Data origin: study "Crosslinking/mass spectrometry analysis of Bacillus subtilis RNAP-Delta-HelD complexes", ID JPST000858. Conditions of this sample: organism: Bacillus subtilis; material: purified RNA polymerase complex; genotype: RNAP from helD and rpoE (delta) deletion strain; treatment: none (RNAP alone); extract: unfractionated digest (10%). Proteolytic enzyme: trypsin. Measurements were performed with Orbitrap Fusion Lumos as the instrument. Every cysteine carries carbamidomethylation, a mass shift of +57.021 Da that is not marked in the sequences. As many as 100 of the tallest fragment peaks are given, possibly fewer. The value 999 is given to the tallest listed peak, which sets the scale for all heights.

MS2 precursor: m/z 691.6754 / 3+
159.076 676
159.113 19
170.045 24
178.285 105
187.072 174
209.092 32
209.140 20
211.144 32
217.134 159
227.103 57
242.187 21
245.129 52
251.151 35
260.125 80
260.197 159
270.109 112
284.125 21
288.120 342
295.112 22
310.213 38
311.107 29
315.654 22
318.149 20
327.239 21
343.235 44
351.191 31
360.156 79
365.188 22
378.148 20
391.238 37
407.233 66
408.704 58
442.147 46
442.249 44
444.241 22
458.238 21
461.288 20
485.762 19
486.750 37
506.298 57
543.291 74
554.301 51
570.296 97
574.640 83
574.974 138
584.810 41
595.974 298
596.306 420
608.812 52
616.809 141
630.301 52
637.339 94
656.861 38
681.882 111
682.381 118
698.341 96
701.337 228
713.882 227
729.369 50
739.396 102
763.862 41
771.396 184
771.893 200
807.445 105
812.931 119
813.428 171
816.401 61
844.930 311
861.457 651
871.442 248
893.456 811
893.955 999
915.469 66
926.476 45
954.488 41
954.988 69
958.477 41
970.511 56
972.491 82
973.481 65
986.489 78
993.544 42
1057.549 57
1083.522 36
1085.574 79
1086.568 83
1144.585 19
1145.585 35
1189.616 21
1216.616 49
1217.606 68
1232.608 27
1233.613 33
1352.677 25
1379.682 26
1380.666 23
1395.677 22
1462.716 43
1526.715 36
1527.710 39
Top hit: TGEPFDNRVSVGIMYM[+15.9949]IK
How sure: 0.65
Also possible: TGEPFDNRVSVGIM[+15.9949]YMIK (0.35)
Identified fragments for the leading candidate:
159.076,b2
242.187,y2-H2O
260.125,a3
260.197,y2
270.109,b3-H2O
284.125,internal GEP
288.120,b3
343.235,y3-CH4SO
360.156,internal PFD
407.233,y3
442.147,internal MYM[+15.9949]
485.762,y8^2+
506.298,y4-CH4SO
570.296,y4
595.974,y15^3+
596.306,y15^3+ iso1
630.301,b12^2+
637.339,y5-CH4SO
656.861,y11^2+
681.882,y12-CH4SO^2+
682.381,y12-CH4SO^2+ iso1
701.337,y5
713.882,y12^2+
729.369,internal PFDNRV
739.396,y13-CH4SO^2+
771.396,y13^2+
771.893,y13^2+ iso1
807.445,y7-CH4SO
812.931,y14-CH4SO^2+
813.428,y14-CH4SO^2+ iso1
844.930,y14^2+
861.457,y15-CH4SO^2+
871.442,y7
893.456,y15^2+
893.955,y15^2+ iso1
954.488,y17-CH4SO^2+
954.988,y17-CH4SO^2+ iso1
970.511,y8
986.489,y17^2+
993.544,y9-CH4SO
1057.549,y9